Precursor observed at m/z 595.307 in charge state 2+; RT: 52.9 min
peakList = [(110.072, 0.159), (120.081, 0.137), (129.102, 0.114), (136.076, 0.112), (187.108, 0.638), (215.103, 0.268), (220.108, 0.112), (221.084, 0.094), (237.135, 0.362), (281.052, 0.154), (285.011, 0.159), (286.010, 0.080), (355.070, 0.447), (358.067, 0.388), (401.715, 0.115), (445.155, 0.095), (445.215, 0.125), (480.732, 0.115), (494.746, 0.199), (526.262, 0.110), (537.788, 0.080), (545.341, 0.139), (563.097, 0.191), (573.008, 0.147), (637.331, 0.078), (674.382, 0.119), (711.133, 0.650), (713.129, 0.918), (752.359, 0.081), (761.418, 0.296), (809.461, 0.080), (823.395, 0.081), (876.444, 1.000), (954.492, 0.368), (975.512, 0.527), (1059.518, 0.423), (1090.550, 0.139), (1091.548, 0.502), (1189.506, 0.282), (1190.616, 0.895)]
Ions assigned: 545.341 = y5 | 674.382 = y6 | 761.418 = y7 | 876.444 = y8 | 975.512 = y9 | 537.788 = y10^2 | 215.103 = b2 | 187.108 = a2
Plausible peptides:
  DVVDSETVVRA (0.99)
Modified residues: none
Formula: C49H84N14O20
Theoretical neutral mass: 1188.5986 Da
Intensity explained: 28%
Bonds covered: 6 of 10
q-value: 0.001
Protein match: Epithelial splicing regulatory protein 2 (ESRP2, Q9H6T0)
Position in protein: 251-261
Taxon: Homo sapiens
Precursor neutral mass: 1188.599 Da
Stretches of unproven order: T7-A11
Further peaks fit a co-eluting peptide: VHDVTLHADAI, 2+, precursor 595.81. Ions: 237.135 = b2 | 526.262 = y5 | 954.492 = y9 | 1059.518 = b10 | 1091.548 = y10

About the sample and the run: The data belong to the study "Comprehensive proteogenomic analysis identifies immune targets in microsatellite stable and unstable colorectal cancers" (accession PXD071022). Species: Homo sapiens. The peptides went into the measurement without being digested by a protease. Acquisition was done on Orbitrap Ascend.